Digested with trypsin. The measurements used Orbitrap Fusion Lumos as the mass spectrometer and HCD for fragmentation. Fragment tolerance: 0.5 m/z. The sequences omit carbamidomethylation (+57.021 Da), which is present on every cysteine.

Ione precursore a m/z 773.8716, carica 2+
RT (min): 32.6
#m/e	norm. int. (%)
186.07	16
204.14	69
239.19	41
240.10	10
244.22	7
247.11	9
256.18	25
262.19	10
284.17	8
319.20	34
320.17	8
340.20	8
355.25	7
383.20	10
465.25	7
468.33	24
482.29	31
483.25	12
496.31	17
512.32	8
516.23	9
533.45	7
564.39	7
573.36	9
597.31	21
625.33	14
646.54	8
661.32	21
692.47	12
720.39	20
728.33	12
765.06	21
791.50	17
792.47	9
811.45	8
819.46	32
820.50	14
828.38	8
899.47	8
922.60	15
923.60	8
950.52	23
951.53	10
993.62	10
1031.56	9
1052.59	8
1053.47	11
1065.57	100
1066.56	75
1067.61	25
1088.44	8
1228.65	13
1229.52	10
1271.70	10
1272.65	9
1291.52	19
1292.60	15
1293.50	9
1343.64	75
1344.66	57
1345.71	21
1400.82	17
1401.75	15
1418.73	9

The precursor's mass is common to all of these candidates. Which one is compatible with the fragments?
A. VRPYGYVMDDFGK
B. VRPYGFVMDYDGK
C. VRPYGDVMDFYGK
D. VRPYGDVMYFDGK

Best fit: B

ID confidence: 0.99
Fragment annotation:
* 204.14 = y2
* 319.20 = y3
* 482.29 = y4
* 597.31 = y5
* 728.33 = y6
* 1031.56 = y9
* 1291.52 = y11
* 646.54 = y11^2+
* 256.18 = b2
* 573.36 = b5
* 720.39 = b6
* 819.46 = b7
* 950.52 = b8
* 1065.57 = b9
* 533.45 = b9^2+
* 1228.65 = b10
* 1343.64 = b11
* 186.07 = y2-H2O
* 465.25 = y4-NH3
* 239.19 = b2-NH3
* 791.50 = a7
* 516.23 = b4 or y9^2+
* 765.06 = precursor-H2O^2+
* 483.25 = y4 isotope
* 820.50 = b7 isotope
* 951.53 = b8 isotope
* 1066.56 = b9 isotope
* 1229.52 = b10 isotope
* 1292.60 = y11 isotope
* 1344.66 = b11 isotope